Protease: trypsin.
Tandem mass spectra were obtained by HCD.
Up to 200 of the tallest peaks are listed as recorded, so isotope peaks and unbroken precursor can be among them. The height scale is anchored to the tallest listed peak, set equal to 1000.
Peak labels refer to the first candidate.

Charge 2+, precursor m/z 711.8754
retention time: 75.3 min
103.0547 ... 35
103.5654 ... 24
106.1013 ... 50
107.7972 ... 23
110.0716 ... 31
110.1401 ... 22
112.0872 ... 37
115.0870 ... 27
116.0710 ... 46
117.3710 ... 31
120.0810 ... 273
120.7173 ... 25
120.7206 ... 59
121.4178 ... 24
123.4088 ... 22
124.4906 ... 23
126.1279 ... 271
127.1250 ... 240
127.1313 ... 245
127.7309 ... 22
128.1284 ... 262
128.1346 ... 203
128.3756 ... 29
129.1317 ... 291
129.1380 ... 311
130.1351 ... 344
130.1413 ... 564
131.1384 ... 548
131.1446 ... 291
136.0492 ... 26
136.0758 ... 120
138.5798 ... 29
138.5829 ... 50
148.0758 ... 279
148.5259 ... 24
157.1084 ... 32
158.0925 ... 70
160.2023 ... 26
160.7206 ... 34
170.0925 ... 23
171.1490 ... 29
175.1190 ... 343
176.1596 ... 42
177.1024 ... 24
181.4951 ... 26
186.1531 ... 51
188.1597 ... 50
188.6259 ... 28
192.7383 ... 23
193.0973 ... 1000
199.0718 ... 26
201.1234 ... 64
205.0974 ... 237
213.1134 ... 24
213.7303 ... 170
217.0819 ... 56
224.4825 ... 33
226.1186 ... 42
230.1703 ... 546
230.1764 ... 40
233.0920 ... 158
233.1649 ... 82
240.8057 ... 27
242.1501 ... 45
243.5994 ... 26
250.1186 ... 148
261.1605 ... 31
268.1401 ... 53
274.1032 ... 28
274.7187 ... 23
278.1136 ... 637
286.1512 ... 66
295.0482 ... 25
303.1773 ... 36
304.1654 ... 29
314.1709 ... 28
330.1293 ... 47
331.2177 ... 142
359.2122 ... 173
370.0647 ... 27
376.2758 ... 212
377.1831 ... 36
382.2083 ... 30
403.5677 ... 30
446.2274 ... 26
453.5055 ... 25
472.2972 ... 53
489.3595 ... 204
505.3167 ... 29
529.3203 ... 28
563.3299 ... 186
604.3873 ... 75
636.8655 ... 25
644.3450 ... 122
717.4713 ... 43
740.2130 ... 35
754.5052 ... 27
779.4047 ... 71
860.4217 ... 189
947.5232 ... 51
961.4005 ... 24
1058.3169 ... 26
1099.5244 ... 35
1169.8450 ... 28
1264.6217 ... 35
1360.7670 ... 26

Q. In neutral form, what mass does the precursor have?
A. From (m/z − 1.00728) × 2 we get 1421.736 Da.

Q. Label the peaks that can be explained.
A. 175.1190 [y1 +R], 303.1773 [y2 +Q], 563.3299 [y4 +FL], 779.4047 [y6 +TD], 359.2122 [b1 +[+229.1629]-E], 472.2972 [b2 +I], 529.3203 [b3 +G], 644.3450 [b4 +D], 860.4217 [b6 +TD], 157.1084 [y1-H2O], 158.0925 [y1-NH3], 286.1512 [y2-NH3], 331.2177 [a1], 274.1032 [int GDT], 112.0872 [imm(R-NH3)], 120.0810 [imm(F)], 230.1703 [intact tag], 126.1279 [tag reporter], 127.1250 [tag reporter], 127.1313 [tag reporter], 128.1284 [tag reporter], 128.1346 [tag reporter], 129.1317 [tag reporter], 129.1380 [tag reporter], 130.1351 [tag reporter], 130.1413 [tag reporter], 131.1384 [tag reporter], 131.1446 [tag reporter]

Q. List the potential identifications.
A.
* [+229.1629]-EIGDTDFLQR | 99%

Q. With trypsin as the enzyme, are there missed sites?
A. None.

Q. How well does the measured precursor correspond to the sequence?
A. The m/z calculates to 711.8750, so the error is +0.6 ppm.

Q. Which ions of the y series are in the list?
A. y1, y2, y4 and y6.